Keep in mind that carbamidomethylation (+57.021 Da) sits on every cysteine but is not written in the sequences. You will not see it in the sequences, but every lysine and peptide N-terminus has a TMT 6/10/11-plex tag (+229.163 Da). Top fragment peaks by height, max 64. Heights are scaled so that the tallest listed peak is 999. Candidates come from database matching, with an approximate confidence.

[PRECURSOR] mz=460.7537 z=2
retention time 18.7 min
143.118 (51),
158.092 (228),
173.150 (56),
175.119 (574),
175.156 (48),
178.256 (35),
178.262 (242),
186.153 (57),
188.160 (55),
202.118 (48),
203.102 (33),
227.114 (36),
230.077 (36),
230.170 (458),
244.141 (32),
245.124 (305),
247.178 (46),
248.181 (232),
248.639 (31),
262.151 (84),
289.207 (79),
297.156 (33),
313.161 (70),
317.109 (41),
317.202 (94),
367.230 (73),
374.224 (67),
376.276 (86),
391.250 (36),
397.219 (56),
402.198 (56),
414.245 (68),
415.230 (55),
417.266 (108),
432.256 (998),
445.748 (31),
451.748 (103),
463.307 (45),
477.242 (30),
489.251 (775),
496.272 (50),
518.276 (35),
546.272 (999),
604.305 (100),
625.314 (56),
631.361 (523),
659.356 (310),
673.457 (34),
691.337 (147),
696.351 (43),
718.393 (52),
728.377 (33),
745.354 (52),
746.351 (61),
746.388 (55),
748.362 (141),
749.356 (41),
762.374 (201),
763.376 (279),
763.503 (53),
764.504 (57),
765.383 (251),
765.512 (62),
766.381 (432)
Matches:
#1 SGDGISR (prob. 99%)
Modifications: only the fixed ones | Elemental formula: C34[13C]4H66N11[15N]O14 | Precursor error: +0.3 ppm | Cleavages seen: 6 of 6 | Precursor neutral mass: 919.493 Da
Annotation: 546.27 b4, 432.26 y4, 489.25 b3, 175.12 y1, 631.36 a5, 230.17 intact tag, 659.36 b5, 245.12 y2-NH3, 158.09 y1-NH3, 451.75 precursor-H2O++, 604.31 y6, 317.20 b1, 262.15 y2, 289.21 a1, 414.25 y4-H2O, 374.22 b2, 415.23 y4-NH3, 746.39 b6, 718.39 a6, 230.08 GDG internal, 518.28 a4, 728.38 b6-H2O, 244.14 y2-H2O

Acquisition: Material from Cricetulus griseus was analysed. Recorded for this sample: tmt channels: CHO-K1-IgG cells, CHL-YN-IgG cells, lung tissue (triplicates); fraction: 23. Digestion of the proteins employed trypsin. The peptide ions were fragmented by HCD; the mass spectrometer was Orbitrap Fusion Lumos.